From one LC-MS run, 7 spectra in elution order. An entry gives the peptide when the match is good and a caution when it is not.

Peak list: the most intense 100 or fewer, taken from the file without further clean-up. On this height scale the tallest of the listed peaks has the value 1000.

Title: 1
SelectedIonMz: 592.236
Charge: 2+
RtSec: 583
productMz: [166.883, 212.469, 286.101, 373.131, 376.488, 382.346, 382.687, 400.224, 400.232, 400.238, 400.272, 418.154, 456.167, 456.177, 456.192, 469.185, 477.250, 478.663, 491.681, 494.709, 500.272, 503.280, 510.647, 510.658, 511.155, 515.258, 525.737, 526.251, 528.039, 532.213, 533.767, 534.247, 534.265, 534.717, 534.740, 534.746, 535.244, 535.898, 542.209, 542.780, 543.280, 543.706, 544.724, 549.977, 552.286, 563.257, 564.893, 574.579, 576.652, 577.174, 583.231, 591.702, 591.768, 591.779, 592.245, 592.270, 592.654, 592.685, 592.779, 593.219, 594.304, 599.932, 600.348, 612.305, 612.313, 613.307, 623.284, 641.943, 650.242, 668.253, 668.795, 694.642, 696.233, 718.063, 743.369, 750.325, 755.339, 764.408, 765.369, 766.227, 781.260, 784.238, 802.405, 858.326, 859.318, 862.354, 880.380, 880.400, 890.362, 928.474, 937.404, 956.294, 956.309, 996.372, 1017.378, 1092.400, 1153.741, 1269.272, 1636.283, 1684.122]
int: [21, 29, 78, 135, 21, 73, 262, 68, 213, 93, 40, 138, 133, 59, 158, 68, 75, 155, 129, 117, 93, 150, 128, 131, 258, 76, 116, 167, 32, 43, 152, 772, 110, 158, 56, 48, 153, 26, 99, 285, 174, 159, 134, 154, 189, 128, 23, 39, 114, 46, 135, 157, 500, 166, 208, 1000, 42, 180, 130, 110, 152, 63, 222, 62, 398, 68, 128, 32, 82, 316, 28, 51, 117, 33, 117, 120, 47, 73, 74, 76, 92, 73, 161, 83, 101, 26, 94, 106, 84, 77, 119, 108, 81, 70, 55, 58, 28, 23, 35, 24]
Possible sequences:
  TSDS(ph)TPDPQR (prob. 45%)
  TS(ph)DSTPDPQR (prob. 20%)
  TSDST(ph)PDPQR (prob. 15%)
  T(ph)SDSTPDPQR (prob. 10%)
Assignments for the leading candidate: 400.232 is y3 | 515.258 is y4 | 612.313 is y5 | 784.238 is b7 | 594.304 is y5-H2O | 862.354 is y7-H2O | 286.101 is b3-H2O | 373.131 is b4-H3PO4 | 766.227 is b7-H2O | 583.231 is precursor-H2O^2+

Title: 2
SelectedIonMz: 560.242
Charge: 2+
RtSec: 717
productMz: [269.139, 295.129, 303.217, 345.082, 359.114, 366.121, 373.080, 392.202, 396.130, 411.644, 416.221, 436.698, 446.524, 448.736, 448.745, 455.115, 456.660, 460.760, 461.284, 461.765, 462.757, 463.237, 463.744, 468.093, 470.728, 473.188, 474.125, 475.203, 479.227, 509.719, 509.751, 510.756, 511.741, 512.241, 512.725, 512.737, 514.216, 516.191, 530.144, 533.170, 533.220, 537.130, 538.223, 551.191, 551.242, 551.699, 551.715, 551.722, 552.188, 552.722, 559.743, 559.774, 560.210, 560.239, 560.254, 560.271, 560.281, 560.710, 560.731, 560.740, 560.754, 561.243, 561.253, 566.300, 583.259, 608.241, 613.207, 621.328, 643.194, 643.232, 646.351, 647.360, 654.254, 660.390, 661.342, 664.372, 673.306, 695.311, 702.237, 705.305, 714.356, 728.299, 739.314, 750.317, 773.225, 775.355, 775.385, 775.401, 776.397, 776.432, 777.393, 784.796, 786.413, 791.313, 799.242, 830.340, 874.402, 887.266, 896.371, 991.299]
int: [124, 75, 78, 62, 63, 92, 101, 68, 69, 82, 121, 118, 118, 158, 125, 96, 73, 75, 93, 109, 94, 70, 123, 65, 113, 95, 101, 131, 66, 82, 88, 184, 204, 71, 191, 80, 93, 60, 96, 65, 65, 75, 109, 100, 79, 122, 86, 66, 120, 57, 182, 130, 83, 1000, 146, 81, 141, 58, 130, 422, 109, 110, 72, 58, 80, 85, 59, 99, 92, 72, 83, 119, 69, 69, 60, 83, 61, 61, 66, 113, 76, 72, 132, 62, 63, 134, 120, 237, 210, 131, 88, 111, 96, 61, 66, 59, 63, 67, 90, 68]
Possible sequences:
  TY(ph)EDIDKR (prob. 90%)
Assignments: 303.217 is y2 | 646.351 is y5 | 775.401 is y6 | 509.719 is y7^2+ | 345.082 is b2 | 474.125 is b3 | 702.237 is b5 | 473.188 is b7^2+ | 799.242 is b6-H2O | 551.242 is precursor-H2O^2+ | 551.722 is precursor-NH3^2+ | 560.239 is precursor^2+

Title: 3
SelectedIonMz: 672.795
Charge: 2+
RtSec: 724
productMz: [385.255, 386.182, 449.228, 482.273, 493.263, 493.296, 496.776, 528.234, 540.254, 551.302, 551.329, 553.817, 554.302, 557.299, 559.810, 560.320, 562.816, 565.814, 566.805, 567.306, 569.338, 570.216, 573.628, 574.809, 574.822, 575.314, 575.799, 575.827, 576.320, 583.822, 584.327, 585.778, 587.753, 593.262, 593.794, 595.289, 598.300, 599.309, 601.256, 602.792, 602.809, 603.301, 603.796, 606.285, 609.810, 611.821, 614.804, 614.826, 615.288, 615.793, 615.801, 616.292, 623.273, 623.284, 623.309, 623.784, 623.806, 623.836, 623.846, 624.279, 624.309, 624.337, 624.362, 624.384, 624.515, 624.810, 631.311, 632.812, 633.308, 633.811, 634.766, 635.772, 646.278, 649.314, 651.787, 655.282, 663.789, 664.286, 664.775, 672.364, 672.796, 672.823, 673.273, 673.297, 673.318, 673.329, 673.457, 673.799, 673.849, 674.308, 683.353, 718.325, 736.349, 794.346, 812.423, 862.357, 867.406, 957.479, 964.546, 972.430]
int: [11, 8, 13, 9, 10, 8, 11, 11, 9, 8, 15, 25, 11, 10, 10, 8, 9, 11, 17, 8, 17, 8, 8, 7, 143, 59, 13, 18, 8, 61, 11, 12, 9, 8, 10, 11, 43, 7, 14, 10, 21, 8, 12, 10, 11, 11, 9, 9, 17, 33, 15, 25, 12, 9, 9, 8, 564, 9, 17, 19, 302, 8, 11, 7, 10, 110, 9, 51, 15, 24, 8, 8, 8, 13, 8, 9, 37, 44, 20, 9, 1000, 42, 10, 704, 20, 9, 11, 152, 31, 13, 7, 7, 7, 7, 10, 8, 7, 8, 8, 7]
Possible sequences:
  SRERS(ph)PS(ph)PLR (prob. 65%)
  S(ph)RERSPS(ph)PLR (prob. 15%)
  S(ph)RERS(ph)PSPLR (prob. 5%)
Assignments for the leading candidate: 385.255 is y3 | 649.314 is y5 | 551.329 is y5-H3PO4 | 718.325 is y6-H3PO4 | 598.300 is b5-H3PO4 | 862.357 is b7-H3PO4 | 623.806 is precursor-H3PO4^2+ | 663.789 is precursor-H2O^2+ | 664.286 is precursor-NH3^2+ | 672.796 is precursor^2+ | 599.309 is b5-H3PO4 iso1 | 673.297 is precursor^2+ iso1

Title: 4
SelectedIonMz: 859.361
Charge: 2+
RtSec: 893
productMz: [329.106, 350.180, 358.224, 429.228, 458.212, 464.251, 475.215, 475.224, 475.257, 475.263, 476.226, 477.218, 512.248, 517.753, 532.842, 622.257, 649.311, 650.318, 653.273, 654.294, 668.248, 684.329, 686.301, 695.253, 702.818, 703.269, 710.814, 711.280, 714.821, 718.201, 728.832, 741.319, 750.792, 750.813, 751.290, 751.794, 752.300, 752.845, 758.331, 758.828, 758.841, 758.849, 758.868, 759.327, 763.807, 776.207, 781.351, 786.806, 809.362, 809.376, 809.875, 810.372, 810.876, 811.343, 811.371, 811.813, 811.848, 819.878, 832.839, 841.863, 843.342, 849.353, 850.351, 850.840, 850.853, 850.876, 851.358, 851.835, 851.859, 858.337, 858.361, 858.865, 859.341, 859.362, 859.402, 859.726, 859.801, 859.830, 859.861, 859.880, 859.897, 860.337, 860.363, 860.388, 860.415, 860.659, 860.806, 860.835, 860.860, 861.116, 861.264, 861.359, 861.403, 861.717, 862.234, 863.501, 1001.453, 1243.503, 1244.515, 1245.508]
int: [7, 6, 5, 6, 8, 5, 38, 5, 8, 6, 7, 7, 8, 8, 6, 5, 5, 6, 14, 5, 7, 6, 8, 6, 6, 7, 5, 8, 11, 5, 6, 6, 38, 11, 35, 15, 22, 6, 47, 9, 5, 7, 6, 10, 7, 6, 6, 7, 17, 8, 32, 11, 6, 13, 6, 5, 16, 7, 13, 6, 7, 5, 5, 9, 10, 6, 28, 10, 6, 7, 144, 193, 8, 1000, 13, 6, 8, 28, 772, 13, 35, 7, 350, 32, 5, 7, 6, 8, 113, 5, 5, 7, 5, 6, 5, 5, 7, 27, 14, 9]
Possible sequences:
  SDSGKPYY(ph)YNSQTK (prob. 35%)
  SDSGKPY(ph)YYNSQTK (prob. 35%)
  SDSGKPYYY(ph)NSQTK (prob. 20%)
Assignments for the leading candidate: 1243.503 is y9 | 622.257 is y9^2+ | 686.301 is y10^2+ | 714.821 is y11^2+ | 758.331 is y12^2+ | 475.215 is b5 | 329.106 is b4-H2O | 850.840 is precursor-NH3^2+ | 859.362 is precursor^2+ | 758.828 is y12^2+ iso1 | 1244.515 is y9 iso1 | 1245.508 is y9 iso2

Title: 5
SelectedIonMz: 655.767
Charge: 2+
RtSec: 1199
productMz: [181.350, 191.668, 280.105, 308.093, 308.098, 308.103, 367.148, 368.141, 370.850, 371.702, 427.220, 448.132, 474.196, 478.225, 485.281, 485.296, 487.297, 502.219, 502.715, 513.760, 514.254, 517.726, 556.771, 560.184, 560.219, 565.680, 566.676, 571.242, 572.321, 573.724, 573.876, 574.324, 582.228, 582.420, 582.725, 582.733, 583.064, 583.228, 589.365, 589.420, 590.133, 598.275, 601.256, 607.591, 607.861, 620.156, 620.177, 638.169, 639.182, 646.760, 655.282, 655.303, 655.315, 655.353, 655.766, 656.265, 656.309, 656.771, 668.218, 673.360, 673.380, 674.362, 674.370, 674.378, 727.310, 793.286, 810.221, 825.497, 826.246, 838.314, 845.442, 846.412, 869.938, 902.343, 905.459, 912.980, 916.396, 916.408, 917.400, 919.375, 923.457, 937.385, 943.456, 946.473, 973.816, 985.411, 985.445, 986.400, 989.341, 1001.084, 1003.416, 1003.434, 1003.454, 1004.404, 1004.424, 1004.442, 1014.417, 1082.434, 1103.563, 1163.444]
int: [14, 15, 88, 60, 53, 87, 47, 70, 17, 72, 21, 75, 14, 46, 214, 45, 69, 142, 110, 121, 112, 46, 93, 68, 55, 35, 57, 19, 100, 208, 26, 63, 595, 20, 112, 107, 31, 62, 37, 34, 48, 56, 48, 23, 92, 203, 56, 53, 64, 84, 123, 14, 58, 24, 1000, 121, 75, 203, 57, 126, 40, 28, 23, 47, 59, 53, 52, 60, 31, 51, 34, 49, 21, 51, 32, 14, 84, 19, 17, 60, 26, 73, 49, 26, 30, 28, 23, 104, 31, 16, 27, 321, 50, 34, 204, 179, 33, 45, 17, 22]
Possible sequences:
  FC(cam)SY(ph)TSPNVR (prob. 99%)
Assignments: 485.281 is y4 | 572.321 is y5 | 673.360 is y6 | 916.396 is y7 | 1003.416 is y8 | 502.219 is y8^2+ | 1163.444 is y9 | 582.228 is y9^2+ | 308.103 is b2 | 638.169 is b4 | 826.246 is b6 | 985.411 is y8-H2O | 986.400 is y8-NH3 | 573.724 is y9-NH3^2+ | 620.156 is b4-H2O | 280.105 is a2 | 367.148 is a3 | 646.760 is precursor-H2O^2+ | 655.766 is precursor^2+ | 582.725 is y9^2+ iso1 | 582.733 is y9^2+ iso1 | 583.228 is y9^2+ iso2 | 656.265 is precursor^2+ iso1 | 674.362 is y6 iso1 | 674.370 is y6 iso1 | 917.400 is y7 iso1

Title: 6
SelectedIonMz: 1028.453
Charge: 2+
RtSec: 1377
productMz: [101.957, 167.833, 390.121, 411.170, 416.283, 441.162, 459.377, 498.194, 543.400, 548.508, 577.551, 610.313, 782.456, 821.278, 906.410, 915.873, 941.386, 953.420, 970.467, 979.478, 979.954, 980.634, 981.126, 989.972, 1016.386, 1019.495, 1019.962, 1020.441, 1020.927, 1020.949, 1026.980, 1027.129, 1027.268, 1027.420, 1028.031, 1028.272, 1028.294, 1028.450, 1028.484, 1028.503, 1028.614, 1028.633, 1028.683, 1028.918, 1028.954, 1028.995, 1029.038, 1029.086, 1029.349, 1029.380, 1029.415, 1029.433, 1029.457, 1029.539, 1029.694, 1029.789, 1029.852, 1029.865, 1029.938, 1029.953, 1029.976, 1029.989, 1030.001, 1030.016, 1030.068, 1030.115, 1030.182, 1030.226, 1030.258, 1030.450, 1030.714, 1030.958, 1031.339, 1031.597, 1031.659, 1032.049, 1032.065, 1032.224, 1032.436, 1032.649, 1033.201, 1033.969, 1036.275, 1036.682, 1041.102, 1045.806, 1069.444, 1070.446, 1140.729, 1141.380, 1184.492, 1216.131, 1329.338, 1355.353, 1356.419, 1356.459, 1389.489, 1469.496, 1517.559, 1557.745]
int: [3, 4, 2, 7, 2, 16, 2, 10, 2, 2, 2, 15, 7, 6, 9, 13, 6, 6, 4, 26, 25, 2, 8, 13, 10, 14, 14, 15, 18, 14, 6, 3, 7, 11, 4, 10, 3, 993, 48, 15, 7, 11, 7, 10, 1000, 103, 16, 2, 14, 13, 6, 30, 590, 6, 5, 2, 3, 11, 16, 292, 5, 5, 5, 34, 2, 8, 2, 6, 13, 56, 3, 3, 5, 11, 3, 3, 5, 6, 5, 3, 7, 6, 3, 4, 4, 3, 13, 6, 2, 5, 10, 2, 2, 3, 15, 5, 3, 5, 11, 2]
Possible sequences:
  KPLSLAGDEETEC(cam)QSS(ph)PK (prob. 85%)
Assignments: 411.170 is y3 | 498.194 is y4 | 1016.386 is y8 | 1389.489 is y11 | 1517.559 is y13 | 915.873 is y16^2+ | 782.456 is b8 | 906.410 is b17-H3PO4^2+ | 979.478 is precursor-H3PO4^2+ | 1019.962 is precursor-NH3^2+

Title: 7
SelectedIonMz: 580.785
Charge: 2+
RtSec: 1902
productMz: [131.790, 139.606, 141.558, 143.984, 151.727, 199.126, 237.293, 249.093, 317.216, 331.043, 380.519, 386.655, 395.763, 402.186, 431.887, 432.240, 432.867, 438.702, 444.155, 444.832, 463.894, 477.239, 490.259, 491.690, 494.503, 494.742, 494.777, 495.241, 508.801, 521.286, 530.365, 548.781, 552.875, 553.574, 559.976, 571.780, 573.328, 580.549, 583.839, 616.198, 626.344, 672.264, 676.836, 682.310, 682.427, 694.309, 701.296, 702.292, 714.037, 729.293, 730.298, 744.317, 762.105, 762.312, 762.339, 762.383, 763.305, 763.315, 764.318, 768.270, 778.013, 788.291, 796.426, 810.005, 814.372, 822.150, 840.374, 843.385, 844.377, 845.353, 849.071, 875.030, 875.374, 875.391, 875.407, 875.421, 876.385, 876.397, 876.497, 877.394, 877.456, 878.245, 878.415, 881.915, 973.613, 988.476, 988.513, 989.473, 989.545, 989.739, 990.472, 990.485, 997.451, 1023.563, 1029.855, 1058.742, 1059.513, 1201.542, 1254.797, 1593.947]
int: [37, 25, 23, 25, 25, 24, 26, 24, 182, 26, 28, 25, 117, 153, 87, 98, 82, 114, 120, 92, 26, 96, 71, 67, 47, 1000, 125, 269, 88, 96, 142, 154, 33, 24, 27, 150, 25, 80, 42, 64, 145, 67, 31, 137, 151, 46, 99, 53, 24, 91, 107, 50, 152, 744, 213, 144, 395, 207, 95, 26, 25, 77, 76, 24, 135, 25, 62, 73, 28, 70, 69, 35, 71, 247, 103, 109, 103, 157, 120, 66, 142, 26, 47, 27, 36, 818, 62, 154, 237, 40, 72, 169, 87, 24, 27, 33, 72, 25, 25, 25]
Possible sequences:
  TALIY(ph)SDGLK (prob. 99%)
Assignments: 317.216 is y3 | 762.312 is y6 | 875.391 is y7 | 988.476 is y8 | 494.742 is y8^2+ | 1059.513 is y9 | 571.780 is precursor-H2O^2+ | 444.155 is int. IY(ph)S | 495.241 is y8^2+ iso1 | 989.473 is y8 iso1 | 990.472 is y8 iso2

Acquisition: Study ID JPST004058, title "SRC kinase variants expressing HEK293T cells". The sample originates from Homo sapiens. Proteins were subjected to digestion with trypsin.